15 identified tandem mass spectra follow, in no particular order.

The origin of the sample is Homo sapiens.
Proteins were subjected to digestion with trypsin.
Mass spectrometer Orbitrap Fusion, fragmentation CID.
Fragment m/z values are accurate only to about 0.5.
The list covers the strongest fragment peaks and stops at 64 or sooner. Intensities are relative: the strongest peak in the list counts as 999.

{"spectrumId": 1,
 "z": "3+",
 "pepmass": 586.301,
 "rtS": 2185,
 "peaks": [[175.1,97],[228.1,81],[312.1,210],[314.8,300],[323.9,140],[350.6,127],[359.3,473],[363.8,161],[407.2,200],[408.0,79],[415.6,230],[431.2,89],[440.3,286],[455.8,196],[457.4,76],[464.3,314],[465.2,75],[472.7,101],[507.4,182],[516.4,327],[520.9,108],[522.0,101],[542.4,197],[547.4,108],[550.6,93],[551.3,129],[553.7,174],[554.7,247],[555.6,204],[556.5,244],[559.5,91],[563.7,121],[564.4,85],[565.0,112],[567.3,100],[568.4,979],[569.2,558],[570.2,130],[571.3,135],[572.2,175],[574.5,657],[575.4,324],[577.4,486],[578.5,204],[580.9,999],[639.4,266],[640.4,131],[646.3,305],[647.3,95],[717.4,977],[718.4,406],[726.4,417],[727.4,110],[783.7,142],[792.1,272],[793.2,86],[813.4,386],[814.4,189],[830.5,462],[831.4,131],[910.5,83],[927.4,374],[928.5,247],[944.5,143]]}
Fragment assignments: [(175.1, "y1"), (312.1, "y2"), (363.8, "y6++"), (407.2, "y7++"), (431.2, "b2"), (440.3, "y3"), (464.3, "y8++"), (472.7, "b7++"), (507.4, "b8-H2O++"), (516.4, "b8++"), (520.9, "y9++"), (556.5, "y10++"), (568.4, "y4"), (639.4, "y5"), (640.4, "y5 isotope"), (646.3, "b4"), (647.3, "b4 isotope"), (717.4, "b5"), (718.4, "b5 isotope"), (726.4, "y6"), (727.4, "y6 isotope"), (792.1, "b13++"), (813.4, "y7"), (814.4, "y7 isotope"), (830.5, "b6"), (831.4, "b6 isotope"), (910.5, "y8-NH3"), (927.4, "y8"), (928.5, "y8 isotope"), (944.5, "b7")]
Top hit: [+229.1629]-SNSQALNSSAQQHR
Confidence: 99%
Alternatives: -

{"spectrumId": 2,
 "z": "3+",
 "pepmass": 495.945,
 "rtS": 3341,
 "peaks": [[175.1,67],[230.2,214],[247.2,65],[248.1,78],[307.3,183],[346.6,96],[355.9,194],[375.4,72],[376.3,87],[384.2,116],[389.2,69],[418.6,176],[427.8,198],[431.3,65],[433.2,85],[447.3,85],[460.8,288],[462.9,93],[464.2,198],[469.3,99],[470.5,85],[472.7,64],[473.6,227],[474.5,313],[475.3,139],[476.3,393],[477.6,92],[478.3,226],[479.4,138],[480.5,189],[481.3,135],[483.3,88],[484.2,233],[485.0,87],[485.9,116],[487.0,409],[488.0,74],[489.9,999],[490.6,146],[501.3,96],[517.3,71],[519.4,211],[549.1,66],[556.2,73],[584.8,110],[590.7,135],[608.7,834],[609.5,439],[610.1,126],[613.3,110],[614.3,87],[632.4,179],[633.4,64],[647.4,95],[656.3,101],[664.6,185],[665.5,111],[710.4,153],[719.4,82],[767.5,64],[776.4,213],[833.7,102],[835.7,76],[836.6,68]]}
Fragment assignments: [(175.1, "y1"), (307.3, "y5++"), (355.9, "y6++"), (384.2, "y7++"), (389.2, "y3"), (427.8, "y8++"), (476.3, "y4"), (484.2, "y9++"), (489.9, "precursor-H2O+++"), (501.3, "b3-H2O"), (519.4, "b3"), (613.3, "y5"), (632.4, "b4"), (633.4, "b4 isotope"), (647.4, "b11-H2O++"), (710.4, "y6"), (719.4, "b5"), (767.5, "y7"), (776.4, "b6")]
Top hit: [+229.1629]-STTLSGPHSTIR
Confidence: 99%
Alternatives: -

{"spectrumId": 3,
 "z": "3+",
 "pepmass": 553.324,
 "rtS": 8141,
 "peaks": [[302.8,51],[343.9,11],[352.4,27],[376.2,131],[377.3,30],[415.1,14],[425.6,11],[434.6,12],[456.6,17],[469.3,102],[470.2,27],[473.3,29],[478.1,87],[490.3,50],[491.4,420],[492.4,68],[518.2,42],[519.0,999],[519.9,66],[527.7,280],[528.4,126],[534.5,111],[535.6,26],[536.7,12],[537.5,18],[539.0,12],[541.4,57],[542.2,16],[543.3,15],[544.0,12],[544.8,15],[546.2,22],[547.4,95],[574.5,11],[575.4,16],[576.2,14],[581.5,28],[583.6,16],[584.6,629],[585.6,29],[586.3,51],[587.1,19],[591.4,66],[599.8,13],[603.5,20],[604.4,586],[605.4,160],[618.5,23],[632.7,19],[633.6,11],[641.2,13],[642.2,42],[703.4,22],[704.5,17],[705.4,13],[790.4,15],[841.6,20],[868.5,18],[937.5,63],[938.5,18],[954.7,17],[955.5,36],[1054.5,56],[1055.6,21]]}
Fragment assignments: [(302.8, "y3++"), (352.4, "y4++"), (376.2, "y1"), (377.3, "y1 isotope"), (469.3, "b7-H2O++"), (473.3, "y2-H2O"), (478.1, "b7++"), (491.4, "y2"), (492.4, "y2 isotope"), (519.0, "b8-H2O++"), (527.7, "b8++"), (547.4, "b3"), (584.6, "b9++"), (586.3, "y3-H2O"), (587.1, "y3-H2O isotope"), (604.4, "y3"), (605.4, "y3 isotope"), (618.5, "b4"), (703.4, "y4"), (937.5, "b7-H2O"), (938.5, "b7-H2O isotope"), (955.5, "b7"), (1054.5, "b8"), (1055.6, "b8 isotope")]
Top hit: [+229.1629]-GFLASYSVIDK[+229.1629]
Confidence: 99%
Alternatives: -

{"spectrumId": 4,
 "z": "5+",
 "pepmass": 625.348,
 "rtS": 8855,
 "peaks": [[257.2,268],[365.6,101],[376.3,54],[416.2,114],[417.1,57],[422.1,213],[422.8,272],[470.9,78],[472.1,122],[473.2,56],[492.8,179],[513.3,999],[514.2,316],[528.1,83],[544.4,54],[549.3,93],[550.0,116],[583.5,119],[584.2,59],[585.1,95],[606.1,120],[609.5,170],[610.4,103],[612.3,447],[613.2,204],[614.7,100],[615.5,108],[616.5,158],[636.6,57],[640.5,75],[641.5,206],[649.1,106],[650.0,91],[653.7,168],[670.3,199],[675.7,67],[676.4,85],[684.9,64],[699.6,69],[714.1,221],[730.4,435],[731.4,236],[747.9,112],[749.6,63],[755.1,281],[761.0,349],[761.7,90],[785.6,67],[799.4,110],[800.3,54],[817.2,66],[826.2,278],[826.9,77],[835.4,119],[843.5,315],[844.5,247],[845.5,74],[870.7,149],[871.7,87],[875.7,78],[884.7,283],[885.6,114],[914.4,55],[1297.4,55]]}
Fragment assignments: [(257.2, "y5++"), (416.2, "y4"), (492.8, "y10++"), (513.3, "y5"), (514.2, "y5 isotope"), (544.4, "b4"), (549.3, "y11++"), (606.1, "y12++"), (612.3, "y6"), (613.2, "y6 isotope"), (615.5, "b5"), (730.4, "b6"), (731.4, "b6 isotope"), (799.4, "b14++"), (843.5, "b7")]
Top hit: [+229.1629]-VGSAADIPINISETDLSLLTATVVPPSGR
Confidence: 90%
Alternatives: -

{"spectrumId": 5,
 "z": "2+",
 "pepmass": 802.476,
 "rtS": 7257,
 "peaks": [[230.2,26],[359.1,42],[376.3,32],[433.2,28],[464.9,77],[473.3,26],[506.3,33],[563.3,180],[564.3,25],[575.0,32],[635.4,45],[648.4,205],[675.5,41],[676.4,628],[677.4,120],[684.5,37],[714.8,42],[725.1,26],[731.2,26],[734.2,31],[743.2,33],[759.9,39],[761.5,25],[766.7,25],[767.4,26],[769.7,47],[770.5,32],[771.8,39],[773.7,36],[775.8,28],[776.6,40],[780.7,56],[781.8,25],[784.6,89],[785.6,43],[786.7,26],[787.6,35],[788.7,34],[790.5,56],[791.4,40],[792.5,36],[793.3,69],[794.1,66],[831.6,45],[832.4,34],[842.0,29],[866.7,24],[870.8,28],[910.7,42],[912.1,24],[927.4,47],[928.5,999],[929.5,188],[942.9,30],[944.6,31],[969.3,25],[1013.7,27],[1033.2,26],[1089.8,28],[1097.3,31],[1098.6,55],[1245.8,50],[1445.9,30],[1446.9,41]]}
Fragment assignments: [(376.3, "y1"), (433.2, "y2"), (464.9, "y7++"), (506.3, "b2"), (563.3, "b3"), (564.3, "b3 isotope"), (635.4, "y4"), (648.4, "a4"), (676.4, "b4"), (677.4, "b4 isotope"), (831.6, "y6"), (910.7, "y7-H2O"), (928.5, "y7"), (929.5, "y7 isotope"), (1098.6, "y9"), (1245.8, "y10")]
Top hit: [+229.1629]-EFGIPPVTTGK[+229.1629]
Confidence: 99%
Alternatives: -

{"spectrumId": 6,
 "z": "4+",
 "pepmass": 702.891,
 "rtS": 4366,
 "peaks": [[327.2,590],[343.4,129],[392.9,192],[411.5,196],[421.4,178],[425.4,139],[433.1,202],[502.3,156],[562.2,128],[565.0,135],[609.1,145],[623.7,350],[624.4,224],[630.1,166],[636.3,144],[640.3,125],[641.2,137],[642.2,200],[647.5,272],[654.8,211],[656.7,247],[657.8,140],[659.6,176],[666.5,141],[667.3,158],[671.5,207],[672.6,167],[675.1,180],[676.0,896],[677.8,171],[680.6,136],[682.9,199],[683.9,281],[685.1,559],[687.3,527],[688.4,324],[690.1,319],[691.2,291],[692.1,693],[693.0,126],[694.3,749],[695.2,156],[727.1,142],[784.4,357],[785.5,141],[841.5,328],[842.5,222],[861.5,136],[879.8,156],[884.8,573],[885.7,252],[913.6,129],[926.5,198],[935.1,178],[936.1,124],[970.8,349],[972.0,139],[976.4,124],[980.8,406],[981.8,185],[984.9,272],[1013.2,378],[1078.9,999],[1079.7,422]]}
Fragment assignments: [(327.2, "b4++"), (343.4, "b1"), (392.9, "y7++"), (421.4, "y8++"), (425.4, "b6++"), (502.3, "y4"), (623.7, "b16+++"), (676.0, "b18+++"), (687.3, "y6"), (784.4, "y7"), (785.5, "y7 isotope"), (841.5, "y8"), (842.5, "y8 isotope"), (884.8, "b15++"), (935.1, "b16++"), (980.8, "y19++"), (984.9, "b17++"), (1013.2, "b18++"), (1078.9, "y21++")]
Top hit: [+229.1629]-LGPRPVPPPRPESTGTVGPGQAQQR
Confidence: 90%
Alternatives: -

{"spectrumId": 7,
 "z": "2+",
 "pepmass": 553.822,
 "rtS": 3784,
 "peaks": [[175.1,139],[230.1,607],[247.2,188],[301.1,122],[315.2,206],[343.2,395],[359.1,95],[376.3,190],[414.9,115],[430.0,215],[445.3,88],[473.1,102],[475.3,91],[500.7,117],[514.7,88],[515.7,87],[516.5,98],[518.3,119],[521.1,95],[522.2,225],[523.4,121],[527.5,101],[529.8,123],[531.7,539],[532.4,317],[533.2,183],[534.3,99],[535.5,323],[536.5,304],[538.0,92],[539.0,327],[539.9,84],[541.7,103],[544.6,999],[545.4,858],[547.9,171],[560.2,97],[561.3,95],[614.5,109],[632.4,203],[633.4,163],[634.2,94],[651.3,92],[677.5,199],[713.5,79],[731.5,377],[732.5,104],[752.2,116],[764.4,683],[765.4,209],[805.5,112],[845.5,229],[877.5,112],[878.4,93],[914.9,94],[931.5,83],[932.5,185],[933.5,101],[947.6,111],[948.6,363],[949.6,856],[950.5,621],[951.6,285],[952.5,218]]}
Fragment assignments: [(175.1, "y1"), (315.2, "a1"), (343.2, "b1"), (376.3, "y3"), (475.3, "y4"), (544.6, "precursor-H2O++"), (614.5, "b4-H2O"), (632.4, "b4"), (677.5, "y6"), (713.5, "b5-H2O"), (731.5, "b5"), (732.5, "b5 isotope"), (764.4, "y7"), (765.4, "y7 isotope"), (845.5, "b6"), (932.5, "b7"), (933.5, "b7 isotope")]
Top hit: [+229.1629]-LSTTVNSR
Confidence: 99%
Alternatives: -

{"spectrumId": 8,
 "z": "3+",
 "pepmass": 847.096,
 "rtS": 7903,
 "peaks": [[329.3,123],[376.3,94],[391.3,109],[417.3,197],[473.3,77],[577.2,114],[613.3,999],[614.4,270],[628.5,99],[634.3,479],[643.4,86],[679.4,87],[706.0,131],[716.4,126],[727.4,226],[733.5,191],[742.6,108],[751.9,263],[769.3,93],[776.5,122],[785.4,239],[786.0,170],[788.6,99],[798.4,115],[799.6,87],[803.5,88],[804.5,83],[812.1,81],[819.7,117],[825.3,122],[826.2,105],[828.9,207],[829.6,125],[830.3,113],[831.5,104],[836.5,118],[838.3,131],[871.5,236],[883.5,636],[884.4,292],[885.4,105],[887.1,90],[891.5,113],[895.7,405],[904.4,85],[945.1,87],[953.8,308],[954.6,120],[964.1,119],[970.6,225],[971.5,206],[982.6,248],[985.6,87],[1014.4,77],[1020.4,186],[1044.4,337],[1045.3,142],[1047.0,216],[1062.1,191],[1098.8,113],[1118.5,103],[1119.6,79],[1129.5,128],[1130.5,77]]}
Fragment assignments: [(329.3, "b1"), (417.3, "y3"), (613.3, "y5"), (614.4, "y5 isotope"), (679.4, "y12++"), (706.0, "b12++"), (727.4, "b5"), (785.4, "y14++"), (798.4, "y7"), (828.9, "y15++"), (871.5, "b15++"), (883.5, "b7"), (884.4, "b7 isotope"), (964.1, "b17++"), (970.6, "b8"), (1014.4, "y9"), (1062.1, "b19++"), (1118.5, "b20++"), (1129.5, "y10"), (1130.5, "y10 isotope")]
Top hit: [+229.1629]-VPDSVGVSPDDLDDTGQPVLER
Confidence: 99%
Alternatives: -

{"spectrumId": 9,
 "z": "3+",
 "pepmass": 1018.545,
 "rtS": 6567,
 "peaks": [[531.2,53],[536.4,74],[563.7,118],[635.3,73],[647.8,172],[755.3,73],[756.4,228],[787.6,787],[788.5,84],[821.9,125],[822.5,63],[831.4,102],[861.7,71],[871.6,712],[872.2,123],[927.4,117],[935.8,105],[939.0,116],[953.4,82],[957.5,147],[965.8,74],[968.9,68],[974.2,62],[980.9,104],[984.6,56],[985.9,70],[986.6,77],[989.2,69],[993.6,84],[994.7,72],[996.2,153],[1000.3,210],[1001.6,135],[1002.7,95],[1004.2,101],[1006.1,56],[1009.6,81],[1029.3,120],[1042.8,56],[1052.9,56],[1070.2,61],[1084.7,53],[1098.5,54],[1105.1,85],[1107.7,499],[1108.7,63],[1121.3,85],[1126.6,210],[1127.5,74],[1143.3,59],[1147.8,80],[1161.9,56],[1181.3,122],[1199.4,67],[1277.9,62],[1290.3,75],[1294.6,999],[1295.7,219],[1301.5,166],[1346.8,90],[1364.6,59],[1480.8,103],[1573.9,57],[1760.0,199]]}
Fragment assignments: [(531.2, "y5"), (563.7, "y11++"), (647.8, "y13++"), (755.3, "b5"), (756.4, "y7"), (787.6, "b14++"), (831.4, "b15++"), (871.6, "b16-H2O++"), (974.2, "y20++"), (1004.2, "b19-H2O++"), (1009.6, "y21++"), (1107.7, "b9"), (1126.6, "y11"), (1127.5, "y11 isotope"), (1294.6, "y13"), (1295.7, "y13 isotope"), (1346.8, "b12"), (1480.8, "y15"), (1573.9, "b14"), (1760.0, "b16")]
Top hit: [+229.1629]-TQQPAPLAAPAAQVSVPAPSGEPQASTPR
Confidence: 90%
Alternatives: -

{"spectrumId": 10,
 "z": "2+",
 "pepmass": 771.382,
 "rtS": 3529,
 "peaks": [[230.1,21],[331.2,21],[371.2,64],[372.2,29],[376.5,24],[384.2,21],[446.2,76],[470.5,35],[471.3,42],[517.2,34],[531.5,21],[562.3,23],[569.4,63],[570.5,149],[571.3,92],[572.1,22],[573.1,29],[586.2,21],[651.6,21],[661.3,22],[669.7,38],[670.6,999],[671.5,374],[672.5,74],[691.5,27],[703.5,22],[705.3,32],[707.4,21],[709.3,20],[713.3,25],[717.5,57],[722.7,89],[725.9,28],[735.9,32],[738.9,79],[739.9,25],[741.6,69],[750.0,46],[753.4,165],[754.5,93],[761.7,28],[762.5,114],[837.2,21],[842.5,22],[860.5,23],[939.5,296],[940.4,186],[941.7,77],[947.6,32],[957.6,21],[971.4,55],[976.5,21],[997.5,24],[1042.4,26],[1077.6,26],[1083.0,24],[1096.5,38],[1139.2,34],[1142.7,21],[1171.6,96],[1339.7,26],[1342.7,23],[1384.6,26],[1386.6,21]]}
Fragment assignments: [(331.2, "b1"), (371.2, "y3"), (446.2, "b2"), (571.3, "y5"), (705.3, "b4"), (762.5, "precursor-H2O++"), (842.5, "b5"), (971.4, "b6"), (997.5, "y8"), (1042.4, "b7"), (1096.5, "y9"), (1171.6, "b8"), (1339.7, "a10")]
Top hit: [+229.1629]-TDVC[+57.0215]HEAEPVR
Confidence: 90%
Alternatives: -

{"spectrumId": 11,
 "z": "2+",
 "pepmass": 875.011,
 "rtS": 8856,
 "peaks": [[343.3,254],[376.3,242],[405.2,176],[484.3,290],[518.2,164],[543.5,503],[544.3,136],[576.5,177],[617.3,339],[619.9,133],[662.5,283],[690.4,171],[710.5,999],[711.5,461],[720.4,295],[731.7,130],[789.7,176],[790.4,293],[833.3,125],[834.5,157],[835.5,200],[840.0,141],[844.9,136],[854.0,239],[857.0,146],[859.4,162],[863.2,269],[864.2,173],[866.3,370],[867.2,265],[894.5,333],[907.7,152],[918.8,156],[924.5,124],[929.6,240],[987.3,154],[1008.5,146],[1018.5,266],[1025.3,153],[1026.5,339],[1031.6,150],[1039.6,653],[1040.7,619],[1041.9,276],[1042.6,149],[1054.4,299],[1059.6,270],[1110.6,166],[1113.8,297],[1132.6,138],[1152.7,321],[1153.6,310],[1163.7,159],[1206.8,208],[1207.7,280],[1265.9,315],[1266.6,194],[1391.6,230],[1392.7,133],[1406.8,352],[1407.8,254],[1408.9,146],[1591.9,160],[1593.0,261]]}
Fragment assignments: [(343.3, "b1"), (484.3, "y4"), (543.5, "b3"), (544.3, "b3 isotope"), (662.5, "a4"), (690.4, "b4"), (710.5, "y6"), (711.5, "y6 isotope"), (866.3, "precursor-H2O++"), (924.5, "b6"), (1039.6, "b7"), (1042.6, "y9-NH3"), (1059.6, "y9"), (1152.7, "b8"), (1206.8, "y10"), (1406.8, "y12"), (1407.8, "y12 isotope")]
Top hit: [+229.1629]-IAEFSFDLLPVIR
Confidence: 99%
Alternatives: -

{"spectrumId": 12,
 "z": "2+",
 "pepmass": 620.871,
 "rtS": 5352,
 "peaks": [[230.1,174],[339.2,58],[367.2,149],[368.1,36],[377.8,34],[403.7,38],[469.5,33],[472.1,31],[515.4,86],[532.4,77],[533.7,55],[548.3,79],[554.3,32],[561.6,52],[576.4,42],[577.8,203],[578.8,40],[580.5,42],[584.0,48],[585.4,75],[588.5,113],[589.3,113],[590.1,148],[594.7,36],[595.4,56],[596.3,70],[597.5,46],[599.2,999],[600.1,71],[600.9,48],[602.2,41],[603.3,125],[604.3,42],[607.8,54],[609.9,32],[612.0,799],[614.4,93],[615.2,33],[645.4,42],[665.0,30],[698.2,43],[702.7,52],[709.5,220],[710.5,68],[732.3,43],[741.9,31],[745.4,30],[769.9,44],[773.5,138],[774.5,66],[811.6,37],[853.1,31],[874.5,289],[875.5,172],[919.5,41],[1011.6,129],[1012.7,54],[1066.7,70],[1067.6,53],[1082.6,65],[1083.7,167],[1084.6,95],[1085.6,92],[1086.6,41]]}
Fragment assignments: [(339.2, "a1"), (367.2, "b1"), (368.1, "b1 isotope"), (515.4, "y4-NH3"), (532.4, "y4"), (596.3, "b4"), (612.0, "precursor-H2O++"), (645.4, "y5"), (709.5, "b5"), (710.5, "b5 isotope"), (773.5, "y7"), (774.5, "y7 isotope"), (874.5, "y8"), (875.5, "y8 isotope"), (919.5, "b7"), (1066.7, "b8"), (1067.6, "b8 isotope")]
Top hit: [+229.1629]-HTGALPLFR
Confidence: 99%
Alternatives: -

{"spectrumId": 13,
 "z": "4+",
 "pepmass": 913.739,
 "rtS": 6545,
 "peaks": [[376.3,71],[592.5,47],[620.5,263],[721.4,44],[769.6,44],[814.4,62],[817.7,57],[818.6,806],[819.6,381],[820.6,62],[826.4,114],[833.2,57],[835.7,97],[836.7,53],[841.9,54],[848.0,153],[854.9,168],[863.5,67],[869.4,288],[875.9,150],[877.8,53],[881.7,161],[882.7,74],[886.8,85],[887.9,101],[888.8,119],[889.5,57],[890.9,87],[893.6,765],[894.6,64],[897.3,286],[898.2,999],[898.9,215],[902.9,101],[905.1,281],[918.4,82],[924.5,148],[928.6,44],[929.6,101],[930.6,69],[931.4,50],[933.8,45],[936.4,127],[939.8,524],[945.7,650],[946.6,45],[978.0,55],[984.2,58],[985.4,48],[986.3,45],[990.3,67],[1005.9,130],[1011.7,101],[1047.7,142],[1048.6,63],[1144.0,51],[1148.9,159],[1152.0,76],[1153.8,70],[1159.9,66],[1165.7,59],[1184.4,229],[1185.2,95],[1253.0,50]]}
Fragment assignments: [(376.3, "y1"), (592.5, "b3"), (620.5, "y3"), (721.4, "y4"), (818.6, "y5"), (835.7, "b21+++"), (869.4, "b22+++"), (889.5, "y14-H2O++"), (902.9, "b23+++"), (928.6, "y6-H2O"), (945.7, "b24+++"), (1011.7, "b26+++"), (1047.7, "y7"), (1048.6, "y7 isotope"), (1148.9, "b19++"), (1153.8, "y19++"), (1184.4, "b20++")]
Top hit: [+229.1629]-TNFVQPM[+15.9949]PGEGLRPSLPTQAHTTQPTPFK[+229.1629]
Confidence: 99%
Alternatives: -

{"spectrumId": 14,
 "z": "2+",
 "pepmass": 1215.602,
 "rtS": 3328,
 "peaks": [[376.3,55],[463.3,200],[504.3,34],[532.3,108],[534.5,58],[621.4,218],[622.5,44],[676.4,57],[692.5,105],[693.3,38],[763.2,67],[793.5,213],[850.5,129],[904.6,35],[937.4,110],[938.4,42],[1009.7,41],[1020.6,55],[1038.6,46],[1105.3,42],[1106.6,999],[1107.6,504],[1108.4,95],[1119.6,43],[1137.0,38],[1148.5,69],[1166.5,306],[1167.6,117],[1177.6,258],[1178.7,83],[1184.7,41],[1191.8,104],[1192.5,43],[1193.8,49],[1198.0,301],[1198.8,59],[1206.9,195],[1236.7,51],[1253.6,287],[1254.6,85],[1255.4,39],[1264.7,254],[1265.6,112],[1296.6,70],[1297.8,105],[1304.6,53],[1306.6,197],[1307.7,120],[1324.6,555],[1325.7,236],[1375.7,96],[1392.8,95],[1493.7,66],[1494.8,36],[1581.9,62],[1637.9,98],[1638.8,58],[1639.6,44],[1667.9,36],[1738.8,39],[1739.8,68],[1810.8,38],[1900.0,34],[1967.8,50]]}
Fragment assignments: [(463.3, "y2"), (504.3, "a3"), (532.3, "b3"), (534.5, "y3"), (621.4, "y4"), (622.5, "y4 isotope"), (676.4, "b5"), (692.5, "y5"), (793.5, "y6"), (850.5, "b7"), (904.6, "y7-H2O"), (937.4, "b8"), (938.4, "b8 isotope"), (1009.7, "y8"), (1020.6, "b9-H2O"), (1038.6, "b9"), (1106.6, "y9"), (1107.6, "y9 isotope"), (1148.5, "b10-H2O"), (1166.5, "b10"), (1167.6, "b10 isotope"), (1177.6, "y10"), (1178.7, "y10 isotope"), (1206.9, "precursor-H2O++"), (1236.7, "b11-NH3"), (1253.6, "b11"), (1254.6, "b11 isotope"), (1264.7, "y11"), (1265.6, "y11 isotope"), (1296.6, "a12"), (1306.6, "b12-H2O"), (1307.7, "b12-H2O isotope"), (1324.6, "b12"), (1325.7, "b12 isotope"), (1375.7, "y12-NH3"), (1392.8, "y12"), (1493.7, "y13"), (1494.8, "y13 isotope"), (1637.9, "b15"), (1638.8, "b15 isotope"), (1667.9, "y15"), (1738.8, "b16"), (1967.8, "b19")]
Top hit: [+229.1629]-SSQGSSSSTQSAPSETASASK[+229.1629]
Confidence: 99%
Alternatives: -

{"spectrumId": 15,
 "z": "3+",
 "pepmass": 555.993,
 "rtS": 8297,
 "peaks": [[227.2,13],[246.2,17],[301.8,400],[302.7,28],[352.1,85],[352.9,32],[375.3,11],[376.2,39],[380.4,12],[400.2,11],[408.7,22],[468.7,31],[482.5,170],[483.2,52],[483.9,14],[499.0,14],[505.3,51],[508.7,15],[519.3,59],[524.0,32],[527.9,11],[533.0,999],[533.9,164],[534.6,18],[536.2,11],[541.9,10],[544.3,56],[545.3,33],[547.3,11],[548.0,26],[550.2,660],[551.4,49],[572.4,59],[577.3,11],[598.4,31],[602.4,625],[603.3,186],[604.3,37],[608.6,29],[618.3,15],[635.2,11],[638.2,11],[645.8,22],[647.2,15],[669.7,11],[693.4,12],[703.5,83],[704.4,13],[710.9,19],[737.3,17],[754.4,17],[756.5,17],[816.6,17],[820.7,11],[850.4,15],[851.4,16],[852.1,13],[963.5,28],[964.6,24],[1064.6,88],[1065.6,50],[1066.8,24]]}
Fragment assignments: [(301.8, "y3++"), (352.1, "y4++"), (376.2, "y1"), (408.7, "y5++"), (482.5, "b6++"), (505.3, "y2"), (524.0, "b7-H2O++"), (533.0, "b7++"), (550.2, "precursor-H2O+++"), (572.4, "b8-H2O++"), (602.4, "y3"), (603.3, "y3 isotope"), (703.5, "y4"), (704.4, "y4 isotope"), (963.5, "b6"), (1064.6, "b7"), (1065.6, "b7 isotope")]
Top hit: [+229.1629]-FSLC[+57.0215]ILTPEK[+229.1629]
Confidence: 99%
Alternatives: -